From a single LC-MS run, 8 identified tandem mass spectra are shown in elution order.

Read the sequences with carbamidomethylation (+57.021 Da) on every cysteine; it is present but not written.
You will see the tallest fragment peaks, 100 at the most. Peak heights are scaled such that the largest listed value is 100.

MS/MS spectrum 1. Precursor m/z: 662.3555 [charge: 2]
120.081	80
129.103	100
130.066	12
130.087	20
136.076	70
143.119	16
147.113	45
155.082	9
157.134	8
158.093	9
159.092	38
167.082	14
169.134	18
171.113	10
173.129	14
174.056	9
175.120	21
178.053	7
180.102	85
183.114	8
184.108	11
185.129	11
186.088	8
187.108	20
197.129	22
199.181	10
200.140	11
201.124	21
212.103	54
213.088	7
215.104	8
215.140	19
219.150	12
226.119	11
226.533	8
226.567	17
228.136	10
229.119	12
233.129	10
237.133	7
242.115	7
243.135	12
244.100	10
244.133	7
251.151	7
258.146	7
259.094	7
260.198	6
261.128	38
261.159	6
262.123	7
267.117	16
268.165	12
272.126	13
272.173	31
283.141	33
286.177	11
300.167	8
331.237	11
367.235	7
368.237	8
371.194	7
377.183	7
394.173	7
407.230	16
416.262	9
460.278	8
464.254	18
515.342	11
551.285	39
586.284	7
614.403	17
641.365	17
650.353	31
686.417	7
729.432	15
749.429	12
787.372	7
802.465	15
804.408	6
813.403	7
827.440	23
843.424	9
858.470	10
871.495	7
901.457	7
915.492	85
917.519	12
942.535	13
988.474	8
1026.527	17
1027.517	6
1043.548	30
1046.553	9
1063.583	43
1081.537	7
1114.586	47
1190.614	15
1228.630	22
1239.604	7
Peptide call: LM(ox)FNTQLEAIK (very high, 99%)
Monoisotopic mass: 1322.6904 Da
Error: +4.5 ppm
Intensity explained: 23%
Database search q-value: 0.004
Protein: Exopolyphosphatase-like enzyme (Ferpe_0786, H9UBL0)
What each peak is:
imm F: 120.081
y(1)-H2O: 129.103
y(1)-NH3: 130.087
y(1): 147.113
b(2)-CH4SO: 197.129
a(2): 233.129
y(2): 260.198
b(2): 261.128
y(3): 331.237
y(4): 460.278
y(7): 802.465
y(9)-NH3: 1046.553
y(9): 1063.583

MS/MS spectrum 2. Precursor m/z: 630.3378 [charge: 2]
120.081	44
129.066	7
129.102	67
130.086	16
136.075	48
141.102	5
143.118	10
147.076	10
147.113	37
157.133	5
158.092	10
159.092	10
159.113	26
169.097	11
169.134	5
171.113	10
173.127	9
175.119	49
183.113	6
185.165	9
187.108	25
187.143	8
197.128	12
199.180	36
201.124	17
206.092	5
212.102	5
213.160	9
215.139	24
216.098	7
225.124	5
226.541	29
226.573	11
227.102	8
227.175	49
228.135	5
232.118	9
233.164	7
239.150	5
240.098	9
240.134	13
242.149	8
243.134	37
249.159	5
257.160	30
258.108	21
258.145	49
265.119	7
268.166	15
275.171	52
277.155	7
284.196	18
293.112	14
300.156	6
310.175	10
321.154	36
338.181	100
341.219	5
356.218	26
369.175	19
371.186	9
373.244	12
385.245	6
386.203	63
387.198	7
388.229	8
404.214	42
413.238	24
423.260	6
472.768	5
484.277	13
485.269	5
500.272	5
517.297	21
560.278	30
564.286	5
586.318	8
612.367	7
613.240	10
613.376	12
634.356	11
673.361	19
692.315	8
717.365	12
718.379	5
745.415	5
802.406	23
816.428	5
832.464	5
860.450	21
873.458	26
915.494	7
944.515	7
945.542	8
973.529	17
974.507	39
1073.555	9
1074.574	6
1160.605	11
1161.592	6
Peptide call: VSVTGVMYLYK (very high, 99%)
Monoisotopic mass: 1258.6631 Da
Error: -1.7 ppm
Intensity explained: 22%
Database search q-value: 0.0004
Protein: Nucleotide-binding protein (Ferpe_2002, H9UEV7)
What each peak is:
y(1)-H2O: 129.102
y(1)-NH3: 130.086
imm Y: 136.075
y(1): 147.113
a(2): 159.113
b(2)-H2O: 169.097
b(2): 187.108
b(3)-H2O: 268.166
y(2): 310.175
y(3): 423.260
y(4): 586.318
y(5): 717.365
y(6): 816.428
y(7): 873.458
y(8): 974.507
y(9): 1073.555
y(10): 1160.605
Probable co-eluting peptide: KASIYAPELIEIGDNVR, 3+, precursor 630.01. Ions: y(1) 175.119, y(3) 388.229, y(5) 560.278, b(6) 634.356, y(6) 673.361, y(7) 802.406, b(8) 860.450, y(8) 915.494, b(9) 973.529

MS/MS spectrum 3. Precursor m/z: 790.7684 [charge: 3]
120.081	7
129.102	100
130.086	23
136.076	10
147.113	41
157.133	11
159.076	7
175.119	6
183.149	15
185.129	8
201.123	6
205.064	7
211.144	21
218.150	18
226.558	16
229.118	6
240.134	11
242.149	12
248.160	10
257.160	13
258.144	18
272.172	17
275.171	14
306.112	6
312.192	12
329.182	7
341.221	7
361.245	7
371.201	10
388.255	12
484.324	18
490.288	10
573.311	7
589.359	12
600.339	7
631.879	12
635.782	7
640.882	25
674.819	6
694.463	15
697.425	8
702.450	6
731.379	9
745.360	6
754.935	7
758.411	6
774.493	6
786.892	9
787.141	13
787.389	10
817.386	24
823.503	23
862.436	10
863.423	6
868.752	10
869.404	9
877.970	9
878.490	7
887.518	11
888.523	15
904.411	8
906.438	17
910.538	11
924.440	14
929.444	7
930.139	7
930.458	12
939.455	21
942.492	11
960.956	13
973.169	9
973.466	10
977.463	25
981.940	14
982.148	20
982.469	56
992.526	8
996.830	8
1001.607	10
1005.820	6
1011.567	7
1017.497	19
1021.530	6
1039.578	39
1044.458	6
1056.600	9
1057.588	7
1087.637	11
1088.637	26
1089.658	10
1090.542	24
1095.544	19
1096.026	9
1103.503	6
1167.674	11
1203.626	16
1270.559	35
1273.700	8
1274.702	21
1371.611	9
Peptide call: RILTPIESEKLIDMDEVIQK (very high, 99%)
Monoisotopic mass: 2369.2876 Da
Error: -1.8 ppm
Intensity explained: 37%
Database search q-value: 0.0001
Protein: ATP-dependent protease ATPase subunit HslU (hslU, H9UA01)
What each peak is:
y(1)-H2O: 129.102
y(1)-NH3: 130.086
y(1): 147.113
y(2)-H2O: 257.160
y(2)-NH3: 258.144
y(2): 275.171
internal LTP: 312.192
internal VIQ: 341.221
y(3): 388.255
b(4): 484.324
b(11)-H2O++: 631.879
b(11)++: 640.882
b(6): 694.463
b(12)++: 697.425
b(13)++: 754.935
b(7): 823.503
y(7): 862.436
b(15)++: 877.970
b(8): 910.538
b(16)++: 942.492
y(8): 977.463
b(9): 1039.578
y(9): 1090.542
b(10): 1167.674
y(10): 1203.626
Probable co-eluting peptide: TGM(ox)GESLNAIVELTK, 2+, precursor 789.90. Ions: b(2) 159.076, y(2) 248.160, b(3) 306.112, y(3) 361.245, y(4) 490.288, y(5) 589.359, y(8) 887.518, y(10) 1087.637, y(12) 1273.700

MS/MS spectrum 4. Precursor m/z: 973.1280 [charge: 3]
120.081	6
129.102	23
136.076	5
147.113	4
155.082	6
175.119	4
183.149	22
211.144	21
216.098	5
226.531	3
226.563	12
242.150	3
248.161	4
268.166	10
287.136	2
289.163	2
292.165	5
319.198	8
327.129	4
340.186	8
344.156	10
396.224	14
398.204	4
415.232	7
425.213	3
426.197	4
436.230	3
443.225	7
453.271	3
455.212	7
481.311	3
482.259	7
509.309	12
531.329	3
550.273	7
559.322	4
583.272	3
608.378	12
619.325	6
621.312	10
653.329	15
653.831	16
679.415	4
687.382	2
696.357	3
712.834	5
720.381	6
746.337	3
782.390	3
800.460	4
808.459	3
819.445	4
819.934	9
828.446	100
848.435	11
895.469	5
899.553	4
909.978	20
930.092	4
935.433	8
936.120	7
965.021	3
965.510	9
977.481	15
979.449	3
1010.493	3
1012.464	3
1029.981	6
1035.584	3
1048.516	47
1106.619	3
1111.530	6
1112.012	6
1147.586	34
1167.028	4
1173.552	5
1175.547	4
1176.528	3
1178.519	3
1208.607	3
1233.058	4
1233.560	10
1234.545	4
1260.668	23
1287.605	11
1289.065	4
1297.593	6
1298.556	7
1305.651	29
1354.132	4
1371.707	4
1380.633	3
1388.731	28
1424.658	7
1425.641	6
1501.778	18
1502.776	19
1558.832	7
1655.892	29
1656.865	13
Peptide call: IPLEDQYTSGEFLHNYDLYHYATK (very high, 99%)
Monoisotopic mass: 2916.3606 Da
Error: +0.5 ppm
Intensity explained: 22%
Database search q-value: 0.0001
Protein: Formate hydrogenlyase subunit 3/multisubunit Na+/H+ antiporter, MnhD subunit (Ferpe_2015, H9UEW9)
What each peak is:
imm F: 120.081
y(1)-H2O: 129.102
imm Y: 136.076
y(1): 147.113
a(2): 183.149
b(2): 211.144
y(2): 248.161
y(3): 319.198
b(4): 453.271
y(4): 482.259
y(5): 619.325
b(6): 696.357
y(11)++: 712.834
y(6): 782.390
y(7): 895.469
y(23)+++: 935.433
y(16)++: 979.449
y(8): 1010.493
y(17)++: 1029.981
y(19)-NH3++: 1167.028
y(9): 1173.552
y(19)++: 1175.547
y(20)++: 1233.058
b(11): 1233.560
y(10): 1287.605
y(21)-NH3++: 1289.065
y(21)++: 1297.593
y(22)++: 1354.132
b(12): 1380.633
y(11): 1424.658

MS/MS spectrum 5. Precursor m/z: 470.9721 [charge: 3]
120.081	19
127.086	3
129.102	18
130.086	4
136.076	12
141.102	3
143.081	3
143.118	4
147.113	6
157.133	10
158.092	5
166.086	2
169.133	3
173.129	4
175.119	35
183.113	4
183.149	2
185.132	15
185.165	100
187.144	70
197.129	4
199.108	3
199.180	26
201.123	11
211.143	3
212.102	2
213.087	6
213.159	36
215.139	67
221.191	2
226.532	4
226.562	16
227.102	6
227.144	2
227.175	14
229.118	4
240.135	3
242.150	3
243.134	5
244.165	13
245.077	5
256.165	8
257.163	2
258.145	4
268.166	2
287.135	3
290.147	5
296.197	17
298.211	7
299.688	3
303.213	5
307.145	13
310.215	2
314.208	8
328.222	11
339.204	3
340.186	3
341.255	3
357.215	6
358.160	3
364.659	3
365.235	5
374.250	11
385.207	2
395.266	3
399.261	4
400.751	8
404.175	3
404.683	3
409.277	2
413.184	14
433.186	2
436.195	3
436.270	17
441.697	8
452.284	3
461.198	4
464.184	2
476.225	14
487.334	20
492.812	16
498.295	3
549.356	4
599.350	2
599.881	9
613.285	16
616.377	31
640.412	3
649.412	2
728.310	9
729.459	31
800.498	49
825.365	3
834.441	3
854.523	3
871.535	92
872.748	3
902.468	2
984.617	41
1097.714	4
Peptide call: IVTLIAALEIAKR (very high, 99%)
Monoisotopic mass: 1409.8970 Da
Error: -1.8 ppm
Intensity explained: 71%
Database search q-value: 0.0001
Protein: DNA replication and repair protein RadC (Ferpe_0598, H9UB35)
What each peak is:
internal AA: 143.081
y(1)-NH3: 158.092
internal VT-CO: 173.129
y(1): 175.119
internal VT-H2O: 183.113
a(2): 185.165
internal TL-CO: 187.144
internal TL-H2O: 197.129
internal LI-CO: 199.180
internal VT: 201.123
b(2): 213.159
internal TL: 215.139
internal LI: 227.175
internal LE: 243.134
internal IAA: 256.165
b(3)-H2O: 296.197
internal LIA: 298.211
y(5)-H2O++: 299.688
y(2): 303.213
b(3): 314.208
internal TLI: 328.222
y(6)++: 365.235
y(3): 374.250
internal AALE: 385.207
internal TLIA: 399.261
y(7)++: 400.751
b(4)-H2O: 409.277
y(8)++: 436.270
y(4): 487.334
y(9)++: 492.812
y(10)++: 549.356
y(5)-NH3: 599.350
y(11)++: 599.881
y(5): 616.377
y(12)-H2O++: 640.412
y(12)++: 649.412
y(6): 729.459
y(7): 800.498
y(8): 871.535
y(9): 984.617
y(10): 1097.714

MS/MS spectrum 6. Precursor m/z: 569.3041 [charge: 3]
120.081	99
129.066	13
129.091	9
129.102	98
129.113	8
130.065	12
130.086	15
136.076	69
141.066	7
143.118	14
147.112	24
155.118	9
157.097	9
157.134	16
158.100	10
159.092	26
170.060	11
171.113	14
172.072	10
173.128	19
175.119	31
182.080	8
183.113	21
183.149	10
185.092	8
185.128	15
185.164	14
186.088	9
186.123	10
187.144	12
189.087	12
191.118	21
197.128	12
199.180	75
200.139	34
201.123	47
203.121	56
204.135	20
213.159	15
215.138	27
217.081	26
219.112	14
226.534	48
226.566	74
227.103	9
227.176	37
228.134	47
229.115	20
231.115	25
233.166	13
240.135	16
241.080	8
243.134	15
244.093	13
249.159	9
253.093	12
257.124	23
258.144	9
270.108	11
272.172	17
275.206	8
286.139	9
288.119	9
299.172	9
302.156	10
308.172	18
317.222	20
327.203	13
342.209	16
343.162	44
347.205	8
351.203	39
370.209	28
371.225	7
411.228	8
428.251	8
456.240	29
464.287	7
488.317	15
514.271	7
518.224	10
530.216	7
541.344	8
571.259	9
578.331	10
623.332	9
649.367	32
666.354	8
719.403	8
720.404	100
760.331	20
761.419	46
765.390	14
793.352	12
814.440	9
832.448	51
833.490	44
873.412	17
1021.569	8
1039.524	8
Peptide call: MVASEAGNIIAANIFGK (very high, 99%)
Monoisotopic mass: 1704.8869 Da
Error: +2.1 ppm
Intensity explained: 36%
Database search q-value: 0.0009
Protein: CDP-diacylglycerol--glycerol-3-phosphate 3-phosphatidyltransferase (Ferpe_1651, H9UDW6)
What each peak is:
imm F: 120.081
y(1)-H2O: 129.102
y(1)-NH3: 130.086
y(1): 147.112
y(2)-H2O: 186.123
a(2): 203.121
y(2): 204.135
b(2): 231.115
internal VAS-H2O: 240.135
internal AAN: 257.124
internal VAS: 258.144
internal ASE-H2O: 270.108
internal ASE: 288.119
internal ANI: 299.172
b(3): 302.156
y(3): 351.203
internal IAAN: 370.209
y(4): 464.287
b(5): 518.224
b(6)-H2O: 571.259
y(5): 578.331
y(6): 649.367
y(7): 720.404
b(8): 760.331
y(8): 833.490
b(9): 873.412
b(11)-H2O: 1039.524

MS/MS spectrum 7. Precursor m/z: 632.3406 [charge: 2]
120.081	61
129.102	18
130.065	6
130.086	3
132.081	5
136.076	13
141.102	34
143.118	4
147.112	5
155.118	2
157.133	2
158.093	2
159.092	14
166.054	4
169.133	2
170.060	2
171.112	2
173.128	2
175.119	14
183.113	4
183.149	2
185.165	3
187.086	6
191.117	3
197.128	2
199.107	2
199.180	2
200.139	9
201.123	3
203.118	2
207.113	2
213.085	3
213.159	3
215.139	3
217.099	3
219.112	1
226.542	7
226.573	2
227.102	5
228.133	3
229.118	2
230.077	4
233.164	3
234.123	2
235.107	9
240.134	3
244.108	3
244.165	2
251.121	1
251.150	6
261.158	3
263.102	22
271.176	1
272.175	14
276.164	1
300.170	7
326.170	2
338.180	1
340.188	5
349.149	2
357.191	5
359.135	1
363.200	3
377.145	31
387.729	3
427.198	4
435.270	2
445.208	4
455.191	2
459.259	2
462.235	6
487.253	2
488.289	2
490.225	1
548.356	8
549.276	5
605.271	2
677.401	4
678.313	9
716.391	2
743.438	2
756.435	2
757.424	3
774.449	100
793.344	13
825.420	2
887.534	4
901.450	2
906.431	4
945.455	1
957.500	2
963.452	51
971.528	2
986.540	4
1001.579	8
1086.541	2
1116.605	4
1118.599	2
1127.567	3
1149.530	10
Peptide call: FDNIPELFLR (very high, 99%)
Monoisotopic mass: 1262.6659 Da
Error: +0.6 ppm
Intensity explained: 48%
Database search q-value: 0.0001
Protein: Diaminopimelate decarboxylase (lysA, H9UAL9)
What each peak is:
imm F: 120.081
y(1)-NH3: 158.093
y(1): 175.119
internal PE-CO: 199.107
internal NI-CO: 200.139
internal PE: 227.102
internal NI: 228.133
internal DN: 230.077
internal LF-CO: 233.164
a(2): 235.107
internal LF: 261.158
b(2): 263.102
y(2)-NH3: 271.176
internal IPE: 340.188
a(3): 349.149
b(3)-H2O: 359.135
b(3): 377.145
y(6)++: 387.729
y(3): 435.270
a(4): 462.235
internal PELF: 487.253
b(4): 490.225
y(4): 548.356
y(5): 677.401
y(6)-H2O: 756.435
y(6)-NH3: 757.424
y(6): 774.449
y(7): 887.534
y(8): 1001.579
y(9): 1116.605

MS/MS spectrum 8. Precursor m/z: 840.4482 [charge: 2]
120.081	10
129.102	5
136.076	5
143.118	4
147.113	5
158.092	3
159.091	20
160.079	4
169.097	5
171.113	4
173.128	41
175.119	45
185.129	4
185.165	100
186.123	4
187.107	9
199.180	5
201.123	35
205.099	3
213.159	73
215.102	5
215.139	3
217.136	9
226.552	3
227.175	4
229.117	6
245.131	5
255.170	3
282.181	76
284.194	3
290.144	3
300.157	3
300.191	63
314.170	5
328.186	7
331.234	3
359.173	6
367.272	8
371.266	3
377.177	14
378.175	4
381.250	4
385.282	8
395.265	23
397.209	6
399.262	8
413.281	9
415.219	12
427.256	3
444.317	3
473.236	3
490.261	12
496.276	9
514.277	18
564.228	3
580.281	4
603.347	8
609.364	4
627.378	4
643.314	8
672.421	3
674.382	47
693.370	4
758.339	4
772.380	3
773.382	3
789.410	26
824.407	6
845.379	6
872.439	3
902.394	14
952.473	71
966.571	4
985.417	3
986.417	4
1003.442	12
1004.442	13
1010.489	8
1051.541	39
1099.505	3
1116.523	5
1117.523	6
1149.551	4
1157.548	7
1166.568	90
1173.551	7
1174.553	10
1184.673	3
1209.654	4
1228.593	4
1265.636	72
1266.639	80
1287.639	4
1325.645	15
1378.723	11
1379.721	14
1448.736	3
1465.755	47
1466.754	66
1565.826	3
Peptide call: LDIENEFDFIIALK (high, 90%)
Monoisotopic mass: 1678.8818 Da
Error: +0.0 ppm
Intensity explained: 5%
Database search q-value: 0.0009
Protein: Beta sliding clamp (Ferpe_1608, H9UDS4)
What each peak is:
imm F: 120.081
y(1)-H2O: 129.102
y(1): 147.113
a(2): 201.123
b(2): 229.117
y(3): 331.234
y(4): 444.317
y(8): 966.571
y(10): 1209.654

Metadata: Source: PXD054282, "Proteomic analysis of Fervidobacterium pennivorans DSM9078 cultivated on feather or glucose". This sample is of Fervidobacterium pennivorans DSM 9078 origin. Recorded for this sample: strain: DSM 9078; genome: CP003260. Protease for the digest: trypsin. Mass spectrometer used: Orbitrap Exploris 480.